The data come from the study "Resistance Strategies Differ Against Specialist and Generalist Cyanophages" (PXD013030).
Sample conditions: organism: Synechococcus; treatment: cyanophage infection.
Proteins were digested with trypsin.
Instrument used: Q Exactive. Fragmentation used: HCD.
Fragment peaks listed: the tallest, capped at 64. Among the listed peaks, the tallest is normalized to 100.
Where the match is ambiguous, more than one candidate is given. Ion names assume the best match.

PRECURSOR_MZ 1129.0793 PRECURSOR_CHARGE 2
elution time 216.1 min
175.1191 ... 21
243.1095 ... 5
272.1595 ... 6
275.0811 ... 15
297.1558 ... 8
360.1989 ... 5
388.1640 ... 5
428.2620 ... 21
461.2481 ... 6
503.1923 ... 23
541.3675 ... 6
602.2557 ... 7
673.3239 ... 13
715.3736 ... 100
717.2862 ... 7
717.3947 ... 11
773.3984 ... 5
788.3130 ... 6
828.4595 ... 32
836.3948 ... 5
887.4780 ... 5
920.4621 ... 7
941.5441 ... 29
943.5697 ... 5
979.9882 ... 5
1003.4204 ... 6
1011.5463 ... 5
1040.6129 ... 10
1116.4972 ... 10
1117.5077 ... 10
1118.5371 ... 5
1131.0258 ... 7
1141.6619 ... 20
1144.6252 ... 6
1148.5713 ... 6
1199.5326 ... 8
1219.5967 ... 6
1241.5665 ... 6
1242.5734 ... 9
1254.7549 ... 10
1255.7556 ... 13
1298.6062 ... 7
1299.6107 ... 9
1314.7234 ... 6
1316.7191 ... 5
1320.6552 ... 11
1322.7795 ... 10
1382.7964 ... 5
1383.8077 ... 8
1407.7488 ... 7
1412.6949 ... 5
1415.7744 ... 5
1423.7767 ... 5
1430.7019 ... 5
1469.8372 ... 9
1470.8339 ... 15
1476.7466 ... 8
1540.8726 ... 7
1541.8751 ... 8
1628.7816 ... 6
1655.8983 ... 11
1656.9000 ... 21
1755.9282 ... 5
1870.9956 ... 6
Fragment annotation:
m/z 175.12: y1
m/z 715.37: y6
m/z 828.46: y7
m/z 941.54: y8
m/z 1040.61: y9
m/z 1141.66: y10
m/z 1254.75: y11
m/z 1382.80: y12
m/z 1469.84: y13
m/z 1540.87: y14
m/z 1655.90: y15
m/z 275.08: b2
m/z 388.16: b3
m/z 503.19: b4
m/z 602.26: b5
m/z 717.29: b6
m/z 788.31: b7
m/z 1003.42: b9
m/z 1116.50: b10
m/z 1199.53: b11-H2O
m/z 1298.61: b12-H2O
m/z 1412.69: b13-NH3
m/z 1117.51: b10 M+1
m/z 1255.76: y11 M+1
m/z 1299.61: b12-H2O M+1
m/z 1383.81: y12 M+1
m/z 1470.83: y13 M+1
m/z 1541.88: y14 M+1
m/z 1656.90: y15 M+1
Assignment: (+57.02)-GC(+57.02)LDVDASQLTVLLPQSLDR, probability 85%
Chemical formula: C95H161N27O34S
Precursor mass error: +0.9 ppm
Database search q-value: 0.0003
Precursor neutral mass: 2256.144 Da
Residues the ladder does not order: G1-C2, P15-D19